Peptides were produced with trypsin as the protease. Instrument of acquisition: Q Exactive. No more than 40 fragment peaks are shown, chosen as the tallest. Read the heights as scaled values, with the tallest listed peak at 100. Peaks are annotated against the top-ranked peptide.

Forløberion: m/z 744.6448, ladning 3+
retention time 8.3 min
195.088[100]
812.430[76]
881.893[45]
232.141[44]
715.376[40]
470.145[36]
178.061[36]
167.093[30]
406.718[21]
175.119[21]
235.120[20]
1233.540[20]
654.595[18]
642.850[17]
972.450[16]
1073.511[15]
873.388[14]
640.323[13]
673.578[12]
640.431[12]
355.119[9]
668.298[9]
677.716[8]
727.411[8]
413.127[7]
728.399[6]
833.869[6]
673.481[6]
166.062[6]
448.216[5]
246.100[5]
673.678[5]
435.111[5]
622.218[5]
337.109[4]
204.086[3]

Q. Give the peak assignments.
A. {"y1 +R": 175.119, "y4 +SGE": 448.216, "y7 +PGL": 715.376, "y8 +P": 812.430, "y8++": 406.718, "y9 +C[+57.0215]": 972.450, "y10 +T": 1073.511, "y11 +C[+57.0215]": 1233.540, "y16++": 881.893, "b2 +GH": 195.088, "b3 +C[+57.0215]": 355.119, "b3++": 178.061, "b4 +D": 470.145, "y16-NH3++": 873.388, "b3-H2O": 337.109, "a2": 167.093, "internal PH": 235.120, "internal HC[+57.0215]D": 413.127}

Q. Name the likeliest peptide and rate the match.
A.
1) GHC[+57.0215]DPHTGHC[+57.0215]TC[+57.0215]PPGLSGER (near certain)

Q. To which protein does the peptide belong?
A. Laminin subunit alpha-5 (Lama5, Q61001), residues 2124 to 2143; the same sequence is also encoded elsewhere (other genes: 1).

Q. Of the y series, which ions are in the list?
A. y1, y4, y7, y8, y9, y10, y11 and y16.

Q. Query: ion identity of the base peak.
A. The peak at m/z 195.088 is the ion b2, which here means the first 2 residues (GH), charge 1+.

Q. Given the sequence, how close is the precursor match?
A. A theoretical m/z of 744.6424 puts the error at +3.2 ppm.